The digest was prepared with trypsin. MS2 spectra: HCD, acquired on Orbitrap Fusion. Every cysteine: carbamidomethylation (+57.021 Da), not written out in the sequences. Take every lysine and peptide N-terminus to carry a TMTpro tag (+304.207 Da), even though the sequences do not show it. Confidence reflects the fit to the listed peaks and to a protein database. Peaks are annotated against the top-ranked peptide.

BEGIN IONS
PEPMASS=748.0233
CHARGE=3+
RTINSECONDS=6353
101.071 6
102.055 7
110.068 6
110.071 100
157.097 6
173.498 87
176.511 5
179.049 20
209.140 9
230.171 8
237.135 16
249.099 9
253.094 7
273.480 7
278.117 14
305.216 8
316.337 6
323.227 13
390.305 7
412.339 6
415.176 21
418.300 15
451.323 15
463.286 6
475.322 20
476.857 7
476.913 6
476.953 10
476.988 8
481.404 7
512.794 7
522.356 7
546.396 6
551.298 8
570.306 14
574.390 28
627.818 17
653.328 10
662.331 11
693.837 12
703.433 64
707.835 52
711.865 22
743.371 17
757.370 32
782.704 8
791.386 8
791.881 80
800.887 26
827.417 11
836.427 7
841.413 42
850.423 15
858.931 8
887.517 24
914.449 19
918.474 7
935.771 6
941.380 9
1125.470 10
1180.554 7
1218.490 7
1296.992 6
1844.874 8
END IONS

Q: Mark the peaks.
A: y(1) 179.049 | y(2) 278.117 | y(3) 415.176 | y(10) 1218.490 | b(1) 418.300 | b(2) 475.322 | b(3) 574.390 | b(4) 703.433 | b(6) 887.517 | b(7)^2 512.794 | b(8)^2 570.306 | b(9)^2 627.818 | b(10)^2 707.835 | b(11)^2 757.370 | b(12)^2 800.887 | b(13)^2 850.423 | b(14)^2 914.449 | b(12)-18^2 791.881 | b(13)-18^2 841.413 | a(1) 390.305 | a(3) 546.396 | internal GV 157.097 | internal HV-28 209.140 | internal HV 237.135 | internal HD 253.094 | Imm-Q 101.071 | Imm-E 102.055 | Imm-H 110.071 | whole tag 305.216

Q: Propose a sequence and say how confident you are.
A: LGVEPSHDDCVSVQHVC
Certainty: secure, 99%

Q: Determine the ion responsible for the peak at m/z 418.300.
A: m/z 418.300 is assigned as b(1), that is, the first residue (L), charge 1+.

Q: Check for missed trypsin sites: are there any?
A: None were missed.

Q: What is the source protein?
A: Hexokinase-1 (Hk1, P17710), residues 415 to 431.